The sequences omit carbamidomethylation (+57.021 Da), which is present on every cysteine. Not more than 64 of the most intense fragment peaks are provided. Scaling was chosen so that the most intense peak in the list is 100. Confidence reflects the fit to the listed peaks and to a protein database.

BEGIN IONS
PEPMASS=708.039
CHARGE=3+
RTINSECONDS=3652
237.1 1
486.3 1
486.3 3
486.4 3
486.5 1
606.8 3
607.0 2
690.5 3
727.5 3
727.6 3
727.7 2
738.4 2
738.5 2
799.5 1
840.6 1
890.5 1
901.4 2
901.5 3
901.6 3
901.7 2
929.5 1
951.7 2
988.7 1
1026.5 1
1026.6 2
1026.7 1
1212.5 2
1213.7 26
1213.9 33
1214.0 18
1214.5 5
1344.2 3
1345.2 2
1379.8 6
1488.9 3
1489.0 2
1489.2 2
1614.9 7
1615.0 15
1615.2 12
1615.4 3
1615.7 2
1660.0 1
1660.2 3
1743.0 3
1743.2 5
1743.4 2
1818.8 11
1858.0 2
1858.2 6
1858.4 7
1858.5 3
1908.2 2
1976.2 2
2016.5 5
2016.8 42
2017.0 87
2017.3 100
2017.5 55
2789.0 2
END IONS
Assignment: TYDKPEYEQQIIKPIEK
How sure: 90%
Other possibilities: none
Modified residues: none
Chemical formula: C97H152N22O31
Calculated monoisotopic mass: 2121.0994 Da
Matched intensity: 7%
Backbone bonds with an ion: 7 of 16
Measured neutral mass: 2121.095 Da
Ions assigned:
1615.0	y13
1858.4	y15
1743.2	y14
727.6	y6
486.3	y4
1976.2	b16
1026.6	b8

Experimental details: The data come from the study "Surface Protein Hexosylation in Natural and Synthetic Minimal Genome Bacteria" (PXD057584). The study's record names Mycoplasmoides genitalium G37 and Mycoplasma mycoides subsp. capri str. GM12. Recorded for this sample: strain: JCVI-Syn3A; material: membrane-enriched cell fraction; genotype: synthetic minimal genome; medium: SP4 medium with 3 mg/mL maltose; time: stationary phase; extract: trypsin/Lys-C digest, C18 cleanup. For digestion, trypsin was used. Measured on LTQ Orbitrap Velos Pro. The fragment scans are low resolution (about ±0.5 m/z).